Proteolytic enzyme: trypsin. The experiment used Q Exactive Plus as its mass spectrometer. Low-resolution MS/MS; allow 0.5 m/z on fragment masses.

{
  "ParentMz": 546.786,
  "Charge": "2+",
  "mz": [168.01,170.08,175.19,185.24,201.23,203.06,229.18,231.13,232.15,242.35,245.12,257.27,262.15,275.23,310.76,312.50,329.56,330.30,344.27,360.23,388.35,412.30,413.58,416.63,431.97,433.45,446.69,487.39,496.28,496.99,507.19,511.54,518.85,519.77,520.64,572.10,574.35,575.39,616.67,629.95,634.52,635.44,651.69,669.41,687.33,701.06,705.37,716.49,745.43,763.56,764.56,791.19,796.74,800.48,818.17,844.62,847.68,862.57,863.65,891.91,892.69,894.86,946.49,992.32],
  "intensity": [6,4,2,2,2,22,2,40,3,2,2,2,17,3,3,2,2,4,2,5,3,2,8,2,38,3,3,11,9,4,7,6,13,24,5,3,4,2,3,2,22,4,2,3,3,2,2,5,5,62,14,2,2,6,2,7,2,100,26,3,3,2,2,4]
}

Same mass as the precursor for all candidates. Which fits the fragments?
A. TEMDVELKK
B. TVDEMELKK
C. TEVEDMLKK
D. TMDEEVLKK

Final answer: C, TEVEDMLKK. Compare the matched b and y ions: 10 for A, 9 for B, 14 for C and 9 for D.

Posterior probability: 99%
Assignments: 203.06: a(2)+ | 231.13: b(2)+ | 257.27: y(2)-H2O+ | 275.23: y(2)+ | 330.30: b(3)+ | 388.35: y(3)+ | 431.97: y(7)++ | 487.39: y(8)-H2O++ | 496.28: y(8)++ | 574.35: b(5)+ | 634.52: y(5)+ | 635.44: y(5)+ M+1 | 687.33: b(6)-H2O+ | 705.37: b(6)+ | 745.43: y(6)-H2O+ | 763.56: y(6)+ | 764.56: y(6)+ M+1 | 800.48: b(7)-H2O+ | 844.62: y(7)-H2O+ | 862.57: y(7)+ | 863.65: y(7)+ M+1 | 946.49: b(8)+